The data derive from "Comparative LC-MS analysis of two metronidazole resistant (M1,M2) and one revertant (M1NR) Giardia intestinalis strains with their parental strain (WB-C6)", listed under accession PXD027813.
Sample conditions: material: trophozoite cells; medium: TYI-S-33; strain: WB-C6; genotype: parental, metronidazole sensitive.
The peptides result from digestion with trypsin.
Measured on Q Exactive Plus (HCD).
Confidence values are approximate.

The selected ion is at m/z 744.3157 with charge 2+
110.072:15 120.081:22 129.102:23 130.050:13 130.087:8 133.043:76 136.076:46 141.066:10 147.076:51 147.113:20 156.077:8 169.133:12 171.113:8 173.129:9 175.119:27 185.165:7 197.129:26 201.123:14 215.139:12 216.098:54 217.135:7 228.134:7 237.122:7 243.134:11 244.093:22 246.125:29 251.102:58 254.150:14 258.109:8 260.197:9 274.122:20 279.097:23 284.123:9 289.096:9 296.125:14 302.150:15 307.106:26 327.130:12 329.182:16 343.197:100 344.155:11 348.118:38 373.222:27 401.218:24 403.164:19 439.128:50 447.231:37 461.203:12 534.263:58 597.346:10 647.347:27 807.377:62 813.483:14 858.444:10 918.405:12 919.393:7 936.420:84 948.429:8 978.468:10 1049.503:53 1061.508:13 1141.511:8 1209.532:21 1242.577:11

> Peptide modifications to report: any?
Yes, modified as follows: carbamidomethylation on C3 and carbamidomethylation on C6.

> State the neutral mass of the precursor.
Result 1486.617 Da; calc: (m/z − 1.00728) × 2.

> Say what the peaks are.
175.119: y1 +R
447.231: y4 +GTN
534.263: y5 +S
647.347: y6 +L
807.377: y7 +C(cam)
936.420: y8 +E
1049.503: y9 +L
1209.532: y10 +C(cam)
279.097: b2 +DY
439.128: b3 +C(cam)
918.405: y8-H2O
919.393: y8-NH3
251.102: a2
403.164: C(cam)LE internal
133.043: imm. C(cam)
136.076: imm. Y

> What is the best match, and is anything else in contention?
DYC(cam)LEC(cam)LSGTNR, firm, 99%

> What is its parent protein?
High cysteine membrane protein Group 6 (GL50803_0015250, A8BP35, Giardia intestinalis), residues 176 to 187 (not unique: other genes encoding it, 1).

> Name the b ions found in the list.
b2 and b3.